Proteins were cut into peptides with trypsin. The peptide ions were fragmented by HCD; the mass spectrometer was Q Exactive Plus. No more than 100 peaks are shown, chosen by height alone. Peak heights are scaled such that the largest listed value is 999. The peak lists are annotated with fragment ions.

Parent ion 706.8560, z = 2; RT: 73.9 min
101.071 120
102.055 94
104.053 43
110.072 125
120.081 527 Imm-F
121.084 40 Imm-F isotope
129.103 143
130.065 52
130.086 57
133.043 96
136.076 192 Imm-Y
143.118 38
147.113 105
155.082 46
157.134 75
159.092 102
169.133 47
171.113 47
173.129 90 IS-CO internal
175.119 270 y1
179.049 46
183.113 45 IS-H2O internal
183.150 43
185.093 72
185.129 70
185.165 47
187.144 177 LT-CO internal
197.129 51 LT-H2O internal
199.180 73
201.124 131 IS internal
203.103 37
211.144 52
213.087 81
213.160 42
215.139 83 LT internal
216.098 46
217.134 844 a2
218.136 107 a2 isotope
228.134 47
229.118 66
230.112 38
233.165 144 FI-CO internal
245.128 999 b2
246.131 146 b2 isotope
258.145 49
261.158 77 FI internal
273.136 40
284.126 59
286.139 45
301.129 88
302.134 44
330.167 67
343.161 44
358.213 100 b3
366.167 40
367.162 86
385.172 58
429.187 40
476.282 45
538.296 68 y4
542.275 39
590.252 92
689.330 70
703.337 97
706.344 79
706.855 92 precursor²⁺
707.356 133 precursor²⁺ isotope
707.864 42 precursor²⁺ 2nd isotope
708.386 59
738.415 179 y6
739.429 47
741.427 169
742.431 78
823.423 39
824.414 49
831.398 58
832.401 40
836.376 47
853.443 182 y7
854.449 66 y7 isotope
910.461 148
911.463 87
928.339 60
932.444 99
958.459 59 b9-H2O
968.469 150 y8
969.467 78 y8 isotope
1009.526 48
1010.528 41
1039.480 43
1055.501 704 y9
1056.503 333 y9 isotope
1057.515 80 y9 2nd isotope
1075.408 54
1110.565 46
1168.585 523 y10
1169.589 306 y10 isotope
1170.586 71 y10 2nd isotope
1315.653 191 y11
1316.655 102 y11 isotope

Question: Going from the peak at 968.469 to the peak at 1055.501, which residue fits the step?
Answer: The residue mass of serine (S) is 87.032, which matches the gap of 87.032.

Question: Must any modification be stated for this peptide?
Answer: Nope.

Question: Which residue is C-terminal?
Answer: R, arginine.

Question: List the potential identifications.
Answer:
#1 PFISDDSLTYVR - very high

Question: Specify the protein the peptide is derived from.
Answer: ATP/GTP binding protein (GL50803_0010370, A8B588, Giardia intestinalis), residues 17 to 28.

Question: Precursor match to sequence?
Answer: The computed m/z is 706.8564; the error is therefore -0.6 ppm.

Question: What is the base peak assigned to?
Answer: Identity of m/z 245.128: b2 - the first 2 residues (PF), charge 1+.

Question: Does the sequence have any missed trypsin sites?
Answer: None present.